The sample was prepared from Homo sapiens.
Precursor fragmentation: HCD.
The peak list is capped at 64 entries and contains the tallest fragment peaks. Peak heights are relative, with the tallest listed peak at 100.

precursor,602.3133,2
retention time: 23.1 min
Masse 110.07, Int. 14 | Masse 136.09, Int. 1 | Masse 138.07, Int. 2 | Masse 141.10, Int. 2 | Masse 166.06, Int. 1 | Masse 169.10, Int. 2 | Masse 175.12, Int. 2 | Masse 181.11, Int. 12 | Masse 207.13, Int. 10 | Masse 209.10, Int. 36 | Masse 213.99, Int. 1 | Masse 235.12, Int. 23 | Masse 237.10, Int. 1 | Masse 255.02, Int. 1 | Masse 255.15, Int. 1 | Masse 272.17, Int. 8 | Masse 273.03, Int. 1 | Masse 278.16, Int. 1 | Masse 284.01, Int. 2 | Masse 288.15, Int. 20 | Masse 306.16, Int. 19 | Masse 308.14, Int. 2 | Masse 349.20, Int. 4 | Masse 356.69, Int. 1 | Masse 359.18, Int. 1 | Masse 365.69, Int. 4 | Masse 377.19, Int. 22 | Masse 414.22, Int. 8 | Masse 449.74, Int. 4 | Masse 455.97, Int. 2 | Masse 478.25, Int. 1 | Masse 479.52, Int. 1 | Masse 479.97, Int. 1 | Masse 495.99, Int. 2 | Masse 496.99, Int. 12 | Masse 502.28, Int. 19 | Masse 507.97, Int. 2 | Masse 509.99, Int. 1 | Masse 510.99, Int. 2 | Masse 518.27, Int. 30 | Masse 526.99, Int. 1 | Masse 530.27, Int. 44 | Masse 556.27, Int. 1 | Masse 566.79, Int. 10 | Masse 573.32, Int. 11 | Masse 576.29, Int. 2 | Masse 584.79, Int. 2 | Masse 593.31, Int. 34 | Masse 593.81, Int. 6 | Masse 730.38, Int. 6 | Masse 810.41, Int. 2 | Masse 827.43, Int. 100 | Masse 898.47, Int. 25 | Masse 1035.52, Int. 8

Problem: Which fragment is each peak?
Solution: 175.12 -> y1 +R; 272.17 -> y2 +P; 593.31 -> y5 +PSH; 730.38 -> y6 +H; 365.69 -> y6^2; 827.43 -> y7 +P; 414.22 -> y7^2; 898.47 -> y8 +A; 449.74 -> y8^2; 1035.52 -> y9 +H; 518.27 -> y9^2; 566.79 -> y10^2 +P; 169.10 -> b2 +AP; 306.16 -> b3 +H; 377.19 -> b4 +A; 255.15 -> y2-NH3; 478.25 -> y4-H2O; 576.29 -> y5-NH3; 810.41 -> y7-NH3; 288.15 -> b3-H2O; 359.18 -> b4-H2O; 141.10 -> a2; 278.16 -> a3; 349.20 -> a4; 181.11 -> int. HA-CO; 207.13 -> int. PH-CO; 209.10 -> int. HA; 235.12 -> int. PH; 556.27 -> int. PHPSH; 110.07 -> imm(H)

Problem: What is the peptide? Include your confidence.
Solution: APHAPHPSHPR (almost certain)